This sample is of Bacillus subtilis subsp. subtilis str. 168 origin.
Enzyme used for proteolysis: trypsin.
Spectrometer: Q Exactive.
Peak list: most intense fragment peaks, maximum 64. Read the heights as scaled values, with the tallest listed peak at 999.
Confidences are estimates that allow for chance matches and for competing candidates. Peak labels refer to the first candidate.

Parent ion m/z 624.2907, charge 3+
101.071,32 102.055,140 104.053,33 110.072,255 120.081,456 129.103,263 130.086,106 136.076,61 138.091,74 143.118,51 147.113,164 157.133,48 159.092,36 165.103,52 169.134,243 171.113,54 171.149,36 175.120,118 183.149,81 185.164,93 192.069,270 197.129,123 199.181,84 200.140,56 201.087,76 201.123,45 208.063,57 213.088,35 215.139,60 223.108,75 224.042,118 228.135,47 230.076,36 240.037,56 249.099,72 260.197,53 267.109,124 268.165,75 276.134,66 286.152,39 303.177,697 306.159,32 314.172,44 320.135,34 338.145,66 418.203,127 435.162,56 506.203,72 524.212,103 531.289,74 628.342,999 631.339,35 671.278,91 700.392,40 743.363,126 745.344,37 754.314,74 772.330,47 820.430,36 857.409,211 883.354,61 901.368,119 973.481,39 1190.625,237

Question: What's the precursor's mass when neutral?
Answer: Subtract 1.00728 from the m/z and multiply the result by 3: 1869.850 Da.

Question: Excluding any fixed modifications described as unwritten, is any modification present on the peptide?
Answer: Yes. To be listed: deamidation on N4.

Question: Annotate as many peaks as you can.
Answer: 175.12 -> y1; 303.18 -> y2; 418.20 -> y3; 531.29 -> y4; 628.34 -> y5; 743.36 -> y6; 857.41 -> y7; 267.11 -> b2; 338.15 -> b3; 524.21 -> b5; 671.28 -> b6; 772.33 -> b7; 901.37 -> b8; 286.15 -> y2-NH3; 306.16 -> y5-NH3 2+; 249.10 -> b2-H2O; 320.14 -> b3-H2O; 435.16 -> b4-H2O; 506.20 -> b5-H2O; 754.31 -> b7-H2O; 883.35 -> b8-H2O; 102.06 -> a1; 200.14 -> int LN-CO; 213.09 -> int DP; 228.14 -> int LN; 230.08 -> int ND; 101.07 -> Imm-Q; 110.07 -> Imm-H; 120.08 -> Imm-F

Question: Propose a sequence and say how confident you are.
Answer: EHAN[+0.9840]AFTELNDPIDQR
Conf.: firm, 98%

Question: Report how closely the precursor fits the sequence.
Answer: The calculated m/z comes out at 624.2904, for an error of +0.5 ppm.

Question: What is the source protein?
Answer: Lysine--tRNA ligase (lysS, P37477), residues 417 to 432.

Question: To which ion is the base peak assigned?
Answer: The identity of the m/z 628.342 peak is y5: the last 5 residues (PIDQR), charge 1+.

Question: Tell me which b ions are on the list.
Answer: b2, b3, b5, b6, b7 and b8.